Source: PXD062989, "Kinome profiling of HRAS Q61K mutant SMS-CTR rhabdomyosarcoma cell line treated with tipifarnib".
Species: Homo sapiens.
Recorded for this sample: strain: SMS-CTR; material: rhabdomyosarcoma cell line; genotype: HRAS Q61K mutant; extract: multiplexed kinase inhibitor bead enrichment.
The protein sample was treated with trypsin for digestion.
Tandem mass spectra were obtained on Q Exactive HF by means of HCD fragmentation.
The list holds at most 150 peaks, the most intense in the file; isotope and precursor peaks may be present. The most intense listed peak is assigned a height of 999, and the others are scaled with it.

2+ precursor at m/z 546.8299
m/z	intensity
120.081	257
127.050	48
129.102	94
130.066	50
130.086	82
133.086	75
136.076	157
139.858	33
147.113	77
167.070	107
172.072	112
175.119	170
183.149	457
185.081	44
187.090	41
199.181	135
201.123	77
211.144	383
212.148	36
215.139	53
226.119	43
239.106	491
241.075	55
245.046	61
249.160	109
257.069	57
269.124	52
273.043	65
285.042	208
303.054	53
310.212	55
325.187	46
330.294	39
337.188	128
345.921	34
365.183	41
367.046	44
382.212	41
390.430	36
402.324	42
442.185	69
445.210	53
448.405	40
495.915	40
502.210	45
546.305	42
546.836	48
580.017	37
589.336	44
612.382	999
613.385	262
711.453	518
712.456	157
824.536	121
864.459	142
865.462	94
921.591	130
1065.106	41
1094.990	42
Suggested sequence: GNPIVPLNIR
ID confidence: 0.99
PTMs: none | Elemental formula: C49H85N15O13 | Monoisotopic mass: 1091.6451 Da | Precursor mass error: +0.1 ppm | Share of listed intensity explained: 38% | Bonds covered: 5 of 9 | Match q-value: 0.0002 | From protein: DNA-dependent protein kinase catalytic subunit (PRKDC, P78527) | Location: 2134-2143 | Species: Homo sapiens | Observed mass: 1091.645 Da | Specificity: one end was not made by the enzyme
Matched peaks: b2 (172.07), y1 (175.12), b3 (269.12), internal PIV (310.21), internal NPI (325.19), b4-NH3 (365.18), b4 (382.21), y5 (612.38), y5 isotope (613.39), y6 (711.45), y6 isotope (712.46), y7 (824.54), y8 (921.59)